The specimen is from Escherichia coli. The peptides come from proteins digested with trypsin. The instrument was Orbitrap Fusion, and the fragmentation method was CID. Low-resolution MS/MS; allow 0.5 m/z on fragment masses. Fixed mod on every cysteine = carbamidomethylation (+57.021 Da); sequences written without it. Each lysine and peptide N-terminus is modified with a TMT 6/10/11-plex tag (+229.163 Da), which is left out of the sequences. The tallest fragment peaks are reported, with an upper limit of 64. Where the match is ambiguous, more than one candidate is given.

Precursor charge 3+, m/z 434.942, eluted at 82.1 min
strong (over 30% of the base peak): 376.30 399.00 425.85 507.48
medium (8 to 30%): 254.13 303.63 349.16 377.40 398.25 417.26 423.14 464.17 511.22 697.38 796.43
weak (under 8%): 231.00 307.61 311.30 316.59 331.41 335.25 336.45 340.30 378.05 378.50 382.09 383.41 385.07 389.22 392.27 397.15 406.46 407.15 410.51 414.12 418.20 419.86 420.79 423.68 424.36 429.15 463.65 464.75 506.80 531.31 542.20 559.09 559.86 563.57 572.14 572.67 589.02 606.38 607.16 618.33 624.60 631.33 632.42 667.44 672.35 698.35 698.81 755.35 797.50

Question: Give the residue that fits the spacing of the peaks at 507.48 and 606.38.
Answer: For a gap of 98.90, the match is valine (V), with residue mass 99.07.

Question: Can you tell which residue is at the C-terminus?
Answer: Lysine, i.e. K.

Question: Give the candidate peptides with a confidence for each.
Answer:
1. LPAWVMK | 90%

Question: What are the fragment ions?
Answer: 254.13 = y_2++ | 303.63 = y_3++ | 349.16 = b_4++ | 376.30 = y_1+ | 377.40 = y_1+ iso1 | 399.00 = b_5++ | 464.17 = b_6++ | 507.48 = y_2+ | 511.22 = b_3+ | 606.38 = y_3+ | 697.38 = b_4+ | 698.35 = b_4+ iso1 | 796.43 = b_5+ | 797.50 = b_5+ iso1

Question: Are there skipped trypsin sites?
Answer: None present.

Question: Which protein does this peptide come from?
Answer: Inhibitor of vertebrate lysozyme (ivy, P0AD60), residues 56 to 62; number of other genes with the same peptide: 1.